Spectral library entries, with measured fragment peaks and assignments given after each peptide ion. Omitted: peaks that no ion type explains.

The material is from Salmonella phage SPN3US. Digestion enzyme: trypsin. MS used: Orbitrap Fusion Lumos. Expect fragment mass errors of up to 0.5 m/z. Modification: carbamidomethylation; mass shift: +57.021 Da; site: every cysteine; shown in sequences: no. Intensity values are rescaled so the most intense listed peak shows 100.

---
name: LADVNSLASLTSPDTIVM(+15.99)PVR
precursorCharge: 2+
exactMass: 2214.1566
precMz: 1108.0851
moz: [175.2, 185.1, 300.2, 371.3, 399.3, 500.3, 518.3, 582.3, 600.4, 617.5, 685.4, 696.3, 831.3, 854.4, 1043.6, 1098.9, 1130.6, 1231.6, 1367.7]
intensity: [49, 25, 85, 100, 24, 22, 25, 38, 31, 22, 21, 27, 32, 40, 59, 31, 42, 42, 28]
assignment: ["y1", "b2", "b3", "y3", "b4", "y4-18", "y4", "b6-18", "b6", "y5", "a7", "b7-17", "y7", "b9-17", "y9", "prec-18^2+", "y10", "y11", "b14-17"]
Confidence in the match: 0.99